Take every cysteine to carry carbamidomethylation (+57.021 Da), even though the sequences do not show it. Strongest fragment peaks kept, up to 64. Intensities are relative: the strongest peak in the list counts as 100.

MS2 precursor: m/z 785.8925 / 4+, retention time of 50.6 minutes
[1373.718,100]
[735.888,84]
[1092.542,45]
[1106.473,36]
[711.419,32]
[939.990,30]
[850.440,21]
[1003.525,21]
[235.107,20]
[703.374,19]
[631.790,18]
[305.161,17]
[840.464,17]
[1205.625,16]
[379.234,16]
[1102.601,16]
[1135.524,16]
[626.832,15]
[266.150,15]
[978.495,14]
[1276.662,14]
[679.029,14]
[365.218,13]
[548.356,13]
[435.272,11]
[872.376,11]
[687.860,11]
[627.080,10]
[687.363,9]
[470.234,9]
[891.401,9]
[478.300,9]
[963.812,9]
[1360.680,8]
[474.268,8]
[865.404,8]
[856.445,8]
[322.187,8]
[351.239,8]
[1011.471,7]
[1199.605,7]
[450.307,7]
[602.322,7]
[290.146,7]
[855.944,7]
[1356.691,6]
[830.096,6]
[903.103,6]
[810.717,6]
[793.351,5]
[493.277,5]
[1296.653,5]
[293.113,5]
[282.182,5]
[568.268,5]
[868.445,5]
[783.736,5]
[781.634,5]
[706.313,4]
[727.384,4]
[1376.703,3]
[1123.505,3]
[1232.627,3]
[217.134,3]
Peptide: SFGTEDRPTDRPAPPREEVYEYIIFR
P(correct): 0.99
Next best: -
Modified residues: none; Elemental formula: C141H210N38O44; Mass error: +1.5 ppm; Explained intensity: 36%; Cleavages seen: 13 of 25; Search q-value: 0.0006; Neutral mass: 3139.541 Da; Order not shown by the fragments: S1-F2, G3-R7, P8-D10, P12-A13, P14-R16, F25-R26
Assignments: 235.107 [b2], 266.150 [internal PAP], 305.161 [y2-NH3], 322.187 [y2], 435.272 [y3], 470.234 [internal DRPT], 548.356 [y4], 631.790 [b11++], 679.029 [y16+++], 711.419 [y5], 781.634 [p-NH3++++], 793.351 [b7], 810.717 [b21+++], 840.464 [y6], 855.944 [y13++], 856.445 [y13++ iso1], 939.990 [y15++], 1003.525 [y7], 1011.471 [b18-NH3++], 1102.601 [y8], 1106.473 [b10], 1360.680 [y10]

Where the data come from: The analysed material came from Xenopus laevis. Formaldehyde cross-linked oocyte lysate, Sephacryl S400 size-exclusion, immunoprecipitation of void fractions, tryptic digestion, C18 Sep-Pak desalting; 90 min reversed-phase C18 gradient on Agilent 1200 HPLC with Q Exactive Plus. Conditions of this sample: material: oocyte lysate, cross-linked, size-exclusion void-volume fractions; time: stage II oocyte. Digestion protease: trypsin.